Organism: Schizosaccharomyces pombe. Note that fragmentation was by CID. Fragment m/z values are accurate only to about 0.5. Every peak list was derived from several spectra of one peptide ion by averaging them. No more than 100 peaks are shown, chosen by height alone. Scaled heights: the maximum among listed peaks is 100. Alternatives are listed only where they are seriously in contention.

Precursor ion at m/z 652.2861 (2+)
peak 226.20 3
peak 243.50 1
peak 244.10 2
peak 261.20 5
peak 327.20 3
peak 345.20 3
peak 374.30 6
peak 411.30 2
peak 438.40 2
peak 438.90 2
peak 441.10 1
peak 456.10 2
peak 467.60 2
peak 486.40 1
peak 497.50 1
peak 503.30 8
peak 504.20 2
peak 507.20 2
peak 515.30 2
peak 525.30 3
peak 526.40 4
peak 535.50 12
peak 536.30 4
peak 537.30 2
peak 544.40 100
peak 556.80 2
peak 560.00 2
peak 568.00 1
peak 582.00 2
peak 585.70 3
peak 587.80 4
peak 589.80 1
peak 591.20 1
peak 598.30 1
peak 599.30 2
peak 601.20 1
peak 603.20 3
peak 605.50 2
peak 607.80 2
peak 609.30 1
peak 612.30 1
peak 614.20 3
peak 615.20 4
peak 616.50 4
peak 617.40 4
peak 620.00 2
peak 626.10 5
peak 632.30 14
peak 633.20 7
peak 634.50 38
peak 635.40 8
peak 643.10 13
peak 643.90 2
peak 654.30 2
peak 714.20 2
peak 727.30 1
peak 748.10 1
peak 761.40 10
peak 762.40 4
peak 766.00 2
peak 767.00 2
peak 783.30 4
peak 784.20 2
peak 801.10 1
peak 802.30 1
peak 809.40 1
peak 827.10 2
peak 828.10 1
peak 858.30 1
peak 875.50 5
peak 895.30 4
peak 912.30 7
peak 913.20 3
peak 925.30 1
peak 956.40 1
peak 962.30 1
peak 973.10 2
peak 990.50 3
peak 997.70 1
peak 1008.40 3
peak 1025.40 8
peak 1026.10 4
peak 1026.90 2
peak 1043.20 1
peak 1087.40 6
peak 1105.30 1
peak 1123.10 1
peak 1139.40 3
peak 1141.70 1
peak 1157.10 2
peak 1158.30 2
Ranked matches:
1. ESPDNEEELNK [very strong]
Mods: none | Calculated mass: 1302.5576 Da | Explained intensity: 57% | Cleavages seen: 9 of 10 | Protein: Brefeldin A resistance protein (bfr1, P41820) | Protein positions: 860-870 | Order not fixed by the main ion series: N10-K11
Fragment assignments: 261.20 y2, 374.30 y3, 503.30 y4, 504.20 y4 isotope, 515.30 a5, 525.30 b5-H2O, 535.50 y9-H2O 2+, 544.40 y9 2+, 587.80 y10 2+, 632.30 y5, 633.20 y5 isotope, 643.10 parent-H2O 2+, 761.40 y6, 762.40 y6 isotope, 783.30 b7-H2O, 784.20 b7-H2O isotope, 875.50 y7, 912.30 b8-H2O, 913.20 b8-H2O isotope, 990.50 y8, 1025.40 b9-H2O, 1139.40 b10-H2O